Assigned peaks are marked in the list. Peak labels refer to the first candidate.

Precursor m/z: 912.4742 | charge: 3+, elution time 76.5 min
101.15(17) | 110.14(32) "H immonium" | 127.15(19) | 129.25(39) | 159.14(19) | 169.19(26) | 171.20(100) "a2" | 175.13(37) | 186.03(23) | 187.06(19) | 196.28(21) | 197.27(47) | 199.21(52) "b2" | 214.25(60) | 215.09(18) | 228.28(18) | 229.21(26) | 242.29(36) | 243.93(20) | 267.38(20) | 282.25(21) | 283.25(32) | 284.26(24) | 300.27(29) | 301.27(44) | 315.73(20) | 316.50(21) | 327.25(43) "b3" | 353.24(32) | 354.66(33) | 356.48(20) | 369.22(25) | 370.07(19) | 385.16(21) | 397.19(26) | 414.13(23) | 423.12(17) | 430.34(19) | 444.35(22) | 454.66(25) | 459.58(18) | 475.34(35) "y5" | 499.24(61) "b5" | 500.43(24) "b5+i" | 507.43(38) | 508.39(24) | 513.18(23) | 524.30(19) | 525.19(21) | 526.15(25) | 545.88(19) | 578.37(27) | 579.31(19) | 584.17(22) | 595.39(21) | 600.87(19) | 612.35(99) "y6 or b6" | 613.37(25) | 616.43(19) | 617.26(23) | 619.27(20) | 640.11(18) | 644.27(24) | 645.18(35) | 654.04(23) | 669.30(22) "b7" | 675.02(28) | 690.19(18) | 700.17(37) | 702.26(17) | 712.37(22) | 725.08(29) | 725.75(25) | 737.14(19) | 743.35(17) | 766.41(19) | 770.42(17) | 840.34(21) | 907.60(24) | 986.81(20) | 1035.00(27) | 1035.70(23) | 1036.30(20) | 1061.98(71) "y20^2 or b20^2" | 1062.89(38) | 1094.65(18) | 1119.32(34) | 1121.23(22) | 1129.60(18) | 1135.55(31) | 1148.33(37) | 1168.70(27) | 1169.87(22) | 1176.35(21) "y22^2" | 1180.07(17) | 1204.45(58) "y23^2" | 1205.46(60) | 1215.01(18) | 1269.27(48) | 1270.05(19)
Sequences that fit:
1) VVQGDIGEANEDVTQIVEILHSGPSK with an M+1 precursor, probability 70%

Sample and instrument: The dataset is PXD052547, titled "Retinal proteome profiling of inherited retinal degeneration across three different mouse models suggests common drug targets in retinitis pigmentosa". Taxon: Mus musculus. Sample details: material: retina; genotype: RhoP23H/WT heterozygous; health: retinitis pigmentosa model (autosomal dominant). Proteolytic enzyme: trypsin. Mass spectrometer Orbitrap Fusion Lumos, fragmentation HCD. Fragments were measured at unit resolution, so match them within 0.5 m/z.